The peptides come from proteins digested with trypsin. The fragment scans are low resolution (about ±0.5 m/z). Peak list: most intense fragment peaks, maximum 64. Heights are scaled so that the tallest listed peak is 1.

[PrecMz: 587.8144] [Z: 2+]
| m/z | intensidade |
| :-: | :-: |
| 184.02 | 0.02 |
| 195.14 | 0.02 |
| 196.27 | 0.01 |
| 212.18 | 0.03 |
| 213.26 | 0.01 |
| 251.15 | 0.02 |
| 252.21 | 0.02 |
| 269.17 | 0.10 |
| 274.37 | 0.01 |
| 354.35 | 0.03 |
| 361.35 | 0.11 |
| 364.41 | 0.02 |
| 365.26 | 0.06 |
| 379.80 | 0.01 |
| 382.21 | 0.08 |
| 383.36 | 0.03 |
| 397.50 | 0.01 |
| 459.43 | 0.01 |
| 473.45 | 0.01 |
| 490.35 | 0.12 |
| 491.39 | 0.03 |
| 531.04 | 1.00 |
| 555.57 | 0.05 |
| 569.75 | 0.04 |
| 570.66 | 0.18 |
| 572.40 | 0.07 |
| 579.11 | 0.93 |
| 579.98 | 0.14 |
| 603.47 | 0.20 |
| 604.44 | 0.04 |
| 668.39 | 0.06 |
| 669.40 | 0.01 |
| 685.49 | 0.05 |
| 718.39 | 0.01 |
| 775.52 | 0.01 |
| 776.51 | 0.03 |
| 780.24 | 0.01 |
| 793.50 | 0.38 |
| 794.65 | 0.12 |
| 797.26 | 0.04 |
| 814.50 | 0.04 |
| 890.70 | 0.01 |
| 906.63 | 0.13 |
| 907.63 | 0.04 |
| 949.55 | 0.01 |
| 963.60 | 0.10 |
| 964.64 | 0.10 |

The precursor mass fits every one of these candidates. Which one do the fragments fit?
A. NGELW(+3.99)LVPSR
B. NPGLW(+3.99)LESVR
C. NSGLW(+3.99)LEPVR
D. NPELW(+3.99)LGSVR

Option B. Compare the matched b and y ions: 2 for A, 15 for B, 2 for C and 6 for D.

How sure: highly likely, 90%
Assignments: 195.14 = b2-NH3+; 212.18 = b2+; 251.15 = b3-H2O+; 269.17 = b3+; 354.35 = a4+; 361.35 = y3+; 365.26 = b4-NH3+; 382.21 = b4+; 383.36 = b4+ isotope; 490.35 = y4+; 491.39 = y4+ isotope; 531.04 = y9++; 572.40 = b5+; 579.11 = precursor-H2O++; 603.47 = y5+; 604.44 = y5+ isotope; 668.39 = b6-NH3+; 669.40 = b6-NH3+ isotope; 685.49 = b6+; 776.51 = y6-NH3+; 793.50 = y6+; 794.65 = y6+ isotope; 814.50 = b7+; 906.63 = y7+; 907.63 = y7+ isotope; 963.60 = y8+